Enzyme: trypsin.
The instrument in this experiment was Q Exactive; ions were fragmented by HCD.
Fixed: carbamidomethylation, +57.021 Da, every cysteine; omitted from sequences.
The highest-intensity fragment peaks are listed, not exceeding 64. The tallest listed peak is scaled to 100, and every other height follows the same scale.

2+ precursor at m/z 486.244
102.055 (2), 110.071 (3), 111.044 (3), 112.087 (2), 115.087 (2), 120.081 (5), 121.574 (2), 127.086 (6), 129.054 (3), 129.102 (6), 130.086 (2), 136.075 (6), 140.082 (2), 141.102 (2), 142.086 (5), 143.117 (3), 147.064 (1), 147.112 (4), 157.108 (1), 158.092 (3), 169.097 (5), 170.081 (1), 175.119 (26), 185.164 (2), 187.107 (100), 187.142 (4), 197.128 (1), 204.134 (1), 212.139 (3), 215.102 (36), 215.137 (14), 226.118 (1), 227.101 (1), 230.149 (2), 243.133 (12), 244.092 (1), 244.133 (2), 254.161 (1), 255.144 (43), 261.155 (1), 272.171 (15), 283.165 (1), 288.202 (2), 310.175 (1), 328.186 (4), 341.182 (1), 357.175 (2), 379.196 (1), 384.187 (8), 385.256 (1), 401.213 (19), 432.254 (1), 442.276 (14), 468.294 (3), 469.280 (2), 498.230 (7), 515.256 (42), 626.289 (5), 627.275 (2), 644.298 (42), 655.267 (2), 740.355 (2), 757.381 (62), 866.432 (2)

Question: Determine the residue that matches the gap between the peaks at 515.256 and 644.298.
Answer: A difference of 129.042 is observed; it matches glutamate (E), residue mass 129.043.

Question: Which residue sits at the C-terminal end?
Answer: Arginine (R)

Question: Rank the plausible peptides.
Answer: DVLENPER
How sure: secure, 98%

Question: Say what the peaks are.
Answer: 102.055 -> E immonium, 112.087 -> R-NH3 immonium, 157.108 -> y1-H2O, 158.092 -> y1-NH3, 175.119 -> y1, 187.107 -> a2, 215.102 -> b2, 215.137 -> LE-CO internal, 227.101 -> PE internal, 243.133 -> LE internal, 244.092 -> EN internal, 310.175 -> b3-H2O, 328.186 -> b3, 357.175 -> LEN internal, 379.196 -> y6²⁺, 384.187 -> y3-NH3, 401.213 -> y3, 498.230 -> y4-NH3, 515.256 -> y4, 626.289 -> y5-H2O, 627.275 -> y5-NH3, 644.298 -> y5, 740.355 -> y6-NH3, 757.381 -> y6

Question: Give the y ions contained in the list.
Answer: y1, y3, y4, y5 and y6.

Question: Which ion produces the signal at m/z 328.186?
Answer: mz=328.186; ion=b3; description=the first 3 residues (DVL), charge 1+

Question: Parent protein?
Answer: Dihydrolipoyllysine-residue succinyltransferase component of 2-oxoglutarate dehydrogenase complex, mitochondrial (odhB, Q869Y7, Dictyostelium discoideum), residues 427 to 434.

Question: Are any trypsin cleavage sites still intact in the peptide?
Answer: Missed sites: 0.